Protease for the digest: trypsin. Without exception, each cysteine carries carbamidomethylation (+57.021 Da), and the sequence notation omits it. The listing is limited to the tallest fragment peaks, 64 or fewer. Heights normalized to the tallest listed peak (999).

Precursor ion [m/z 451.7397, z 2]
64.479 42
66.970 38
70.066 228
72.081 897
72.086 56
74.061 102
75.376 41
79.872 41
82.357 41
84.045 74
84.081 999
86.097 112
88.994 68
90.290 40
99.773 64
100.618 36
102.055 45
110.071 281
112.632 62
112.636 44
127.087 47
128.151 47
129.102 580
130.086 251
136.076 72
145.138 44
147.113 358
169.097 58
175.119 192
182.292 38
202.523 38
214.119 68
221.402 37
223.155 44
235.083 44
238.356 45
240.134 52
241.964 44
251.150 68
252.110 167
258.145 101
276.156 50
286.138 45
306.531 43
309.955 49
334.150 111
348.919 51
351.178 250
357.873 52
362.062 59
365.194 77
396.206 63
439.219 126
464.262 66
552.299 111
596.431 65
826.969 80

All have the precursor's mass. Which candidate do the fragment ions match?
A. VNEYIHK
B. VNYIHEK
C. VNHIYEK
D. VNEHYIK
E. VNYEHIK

VNHIYEK, choice C. Looking at matched b and y ions, we get 2 for A, 3 for B, 7 for C, 2 for D and 2 for E.

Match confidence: secure
Ions assigned:
mz,ion
147.113,y1+
276.156,y2+
439.219,y3+
552.299,y4+
214.119,b2+
351.178,b3+
464.262,b4+
129.102,y1-H2O+
130.086,y1-NH3+
258.145,y2-H2O+
334.150,b3-NH3+
223.155,int(HI-CO)
251.150,int(HI)
252.110,int(NH)
365.194,int(NHI)
72.081,Imm-V
84.045,Imm-E-H2O
84.081,Imm-K-NH3
86.097,Imm-L/I
102.055,Imm-E
110.071,Imm-H
136.076,Imm-Y